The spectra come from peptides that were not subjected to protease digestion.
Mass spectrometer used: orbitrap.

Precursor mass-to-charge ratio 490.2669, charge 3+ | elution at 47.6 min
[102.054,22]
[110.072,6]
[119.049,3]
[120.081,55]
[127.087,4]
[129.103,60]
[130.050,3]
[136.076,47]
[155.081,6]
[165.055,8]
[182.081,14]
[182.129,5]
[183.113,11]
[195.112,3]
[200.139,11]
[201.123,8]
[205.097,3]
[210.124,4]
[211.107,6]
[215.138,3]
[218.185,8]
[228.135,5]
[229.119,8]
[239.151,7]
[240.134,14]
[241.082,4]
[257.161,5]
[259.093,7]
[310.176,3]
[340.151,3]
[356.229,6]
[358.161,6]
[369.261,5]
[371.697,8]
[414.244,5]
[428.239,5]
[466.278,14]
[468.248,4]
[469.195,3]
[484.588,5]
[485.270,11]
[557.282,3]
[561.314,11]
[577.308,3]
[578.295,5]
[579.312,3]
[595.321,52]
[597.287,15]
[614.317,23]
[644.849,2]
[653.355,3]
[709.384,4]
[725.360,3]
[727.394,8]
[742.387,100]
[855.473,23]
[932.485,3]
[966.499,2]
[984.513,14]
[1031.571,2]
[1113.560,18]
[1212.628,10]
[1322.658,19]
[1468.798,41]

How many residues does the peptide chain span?
The peptide is 11 residues long.

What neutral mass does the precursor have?
1467.779 Da, calculated as (m/z − 1.00728) × 3.

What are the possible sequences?
- KQVEELFERKY [99%]

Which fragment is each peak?
- imm. E, 102.054
- b2-H2O^2+, 120.081
- imm. Y, 136.076
- y1, 182.081
- int(QV-CO), 200.139
- int(VE-CO), 201.123
- int(VE-H2O), 211.107
- int(QV), 228.135
- int(VE), 229.119
- b2-H2O, 239.151
- b2-NH3, 240.134
- int(EE-H2O), 241.082
- b2, 257.161
- int(EE), 259.093
- y2, 310.176
- int(VEE-H2O), 340.151
- b3, 356.229
- int(VEE), 358.161
- y5^2+, 371.697
- int(ERK), 414.244
- y6^2+, 428.239
- y3, 466.278
- b4-NH3, 468.248
- precursor-NH3^3+, 484.588
- b4, 485.270
- y8^2+, 557.282
- int(FERK), 561.314
- y4-H2O, 577.308
- y4-NH3, 578.295
- y4, 595.321
- b5-NH3, 597.287
- b5, 614.317
- b6-H2O, 709.384
- y5-NH3, 725.360
- b6, 727.394
- y5, 742.387
- y6, 855.473
- y7-H2O, 966.499
- y7, 984.513
- y8, 1113.560
- y9, 1212.628